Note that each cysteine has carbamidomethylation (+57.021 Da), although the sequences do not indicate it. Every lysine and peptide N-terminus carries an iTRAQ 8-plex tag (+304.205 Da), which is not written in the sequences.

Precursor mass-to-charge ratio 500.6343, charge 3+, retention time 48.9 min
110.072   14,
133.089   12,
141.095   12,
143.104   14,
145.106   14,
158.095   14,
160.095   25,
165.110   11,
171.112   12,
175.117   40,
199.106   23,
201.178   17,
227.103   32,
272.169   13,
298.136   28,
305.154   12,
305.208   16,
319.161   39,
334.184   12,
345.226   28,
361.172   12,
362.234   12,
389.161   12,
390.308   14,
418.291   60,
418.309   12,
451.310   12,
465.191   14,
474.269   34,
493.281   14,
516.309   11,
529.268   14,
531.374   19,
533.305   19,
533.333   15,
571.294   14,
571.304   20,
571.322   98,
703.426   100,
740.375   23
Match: LLGDLLPEAVR
ID confidence: 0.90
Modified residues: only the fixed ones
Chemical formula: C61[13C]7H118N17[15N]O19
Precursor mass error: -14.3 ppm
Share of listed intensity explained: 54%
Cleavages seen: 7 of 10
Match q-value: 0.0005
Protein: Probable E3 ubiquitin-protein ligase IRF2BPL (Irf2bpl, Q8K3X4)
Species: Mus musculus
Neutral mass: 1498.881 Da
Peak annotations: [(158.095, "y1-NH3"), (171.112, "internal LG"), (175.117, "y1"), (199.106, "internal PE-CO"), (227.103, "internal PE"), (345.226, "y3"), (390.308, "a1"), (418.291, "b1"), (474.269, "y4"), (531.374, "b2"), (533.305, "y10-NH3²⁺"), (571.322, "y5"), (703.426, "b4")]

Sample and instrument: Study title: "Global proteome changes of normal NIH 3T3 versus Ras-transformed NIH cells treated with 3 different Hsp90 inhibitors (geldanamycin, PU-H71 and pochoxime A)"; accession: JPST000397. Sample: Mus musculus. The sample: material: cultured fibroblast cells; time: 24 h treatment; medium: DMEM with 10% fetal bovine serum; mixed in run: normal NIH-3T3 and Ras-transformed NIH-3T3 cells treated with vehicle (DMSO), geldanamycin, PU-H71 or pochoxime A. Proteolytic enzyme: trypsin. Note that the instrument was TripleTOF 5600.